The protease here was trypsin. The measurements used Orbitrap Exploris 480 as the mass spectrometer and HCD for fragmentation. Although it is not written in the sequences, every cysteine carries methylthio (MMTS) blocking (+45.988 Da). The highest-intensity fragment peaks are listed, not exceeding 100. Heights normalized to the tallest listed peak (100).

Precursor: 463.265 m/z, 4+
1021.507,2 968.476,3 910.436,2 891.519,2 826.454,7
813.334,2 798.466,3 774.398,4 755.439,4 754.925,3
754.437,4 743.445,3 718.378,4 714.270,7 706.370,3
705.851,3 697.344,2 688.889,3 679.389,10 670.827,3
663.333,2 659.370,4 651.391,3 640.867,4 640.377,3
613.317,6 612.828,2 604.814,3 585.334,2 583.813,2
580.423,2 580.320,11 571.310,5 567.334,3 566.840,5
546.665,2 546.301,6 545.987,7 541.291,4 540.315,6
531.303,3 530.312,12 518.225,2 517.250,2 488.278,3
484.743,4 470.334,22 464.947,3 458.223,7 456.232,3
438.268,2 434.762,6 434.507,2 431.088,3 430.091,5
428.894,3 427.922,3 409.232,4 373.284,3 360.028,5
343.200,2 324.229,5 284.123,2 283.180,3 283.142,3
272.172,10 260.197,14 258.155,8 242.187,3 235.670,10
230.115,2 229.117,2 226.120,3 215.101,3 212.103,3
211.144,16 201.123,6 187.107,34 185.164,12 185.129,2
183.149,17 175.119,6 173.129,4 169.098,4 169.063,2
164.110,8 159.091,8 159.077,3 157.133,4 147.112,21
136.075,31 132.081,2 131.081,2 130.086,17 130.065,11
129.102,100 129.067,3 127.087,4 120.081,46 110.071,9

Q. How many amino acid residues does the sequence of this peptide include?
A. It has 15 residues.

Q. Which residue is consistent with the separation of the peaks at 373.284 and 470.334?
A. gap=97.050; residue=proline (P); residue mass=97.053

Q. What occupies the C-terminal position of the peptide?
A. Lysine, i.e. K.

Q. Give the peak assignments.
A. {"F immonium": 120.081, "y1-H2O": 129.102, "y1-NH3": 130.086, "Y immonium": 136.075, "y1": 147.112, "a2": 187.107, "b2": 215.101, "y4++": 235.670, "y2-H2O": 242.187, "y2": 260.197, "internal-PLL": 324.229, "b3": 343.200, "y3": 373.284, "y14++++": 434.507, "y7++": 438.268, "b4": 458.223, "y11+++": 464.947, "y4": 470.334, "y13+++": 545.987, "y9++": 566.840, "b5": 571.310, "y10++": 640.377, "b6": 718.378, "y12++": 754.437}

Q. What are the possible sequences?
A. DVKDLFKENYKPLLK
Confidence: high